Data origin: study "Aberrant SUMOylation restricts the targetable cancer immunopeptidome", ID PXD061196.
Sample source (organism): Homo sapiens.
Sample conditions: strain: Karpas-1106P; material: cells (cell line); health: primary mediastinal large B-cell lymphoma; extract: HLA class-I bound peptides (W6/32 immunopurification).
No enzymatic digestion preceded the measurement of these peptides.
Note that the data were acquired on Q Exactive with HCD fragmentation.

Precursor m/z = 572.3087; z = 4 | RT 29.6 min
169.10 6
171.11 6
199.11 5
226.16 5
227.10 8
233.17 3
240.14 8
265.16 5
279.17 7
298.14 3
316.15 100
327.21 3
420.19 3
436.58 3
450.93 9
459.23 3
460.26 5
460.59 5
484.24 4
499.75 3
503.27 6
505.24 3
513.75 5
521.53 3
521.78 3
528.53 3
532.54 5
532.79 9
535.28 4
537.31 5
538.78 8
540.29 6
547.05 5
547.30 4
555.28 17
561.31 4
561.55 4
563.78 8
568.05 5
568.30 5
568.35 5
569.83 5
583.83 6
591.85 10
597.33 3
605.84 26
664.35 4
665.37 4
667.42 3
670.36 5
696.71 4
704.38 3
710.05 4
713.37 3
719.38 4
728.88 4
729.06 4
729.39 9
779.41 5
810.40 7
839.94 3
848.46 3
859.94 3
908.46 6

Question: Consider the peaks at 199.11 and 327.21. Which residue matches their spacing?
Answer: The spacing of 128.10 matches lysine (K), whose residue mass is 128.09.

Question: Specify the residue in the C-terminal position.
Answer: Leucine or isoleucine (L/I).

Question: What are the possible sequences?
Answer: TPKIQVYSRHPAENGKSNFL, 0.99

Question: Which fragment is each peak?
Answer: 605.84 [b10 2+], 729.39 [y19 3+ iso1], 538.78 [y10 2+], 810.40 [y14 2+], 279.17 [y2], 503.27 [b13 3+], 908.46 [y8], 171.11 [a2], 568.05 [precursor-NH3 4+], 537.31 [b9 2+], 547.05 [y19 4+], 199.11 [b2], 568.30 [precursor-NH3 4+ iso1], 460.59 [b12 3+ iso1], 568.35 [b5], 779.41 [y7], 460.26 [b12 3+], 728.88 [y13 2+], 665.37 [y6], 696.71 [y18 3+], 729.06 [y19 3+], 547.30 [y19 4+ iso1], 667.42 [b6], 859.94 [y15 2+], 597.33 [b10-NH3 2+], 327.21 [b3], 839.94 [b15 2+], 298.14 [internal-PAE], 436.58 [b11 3+]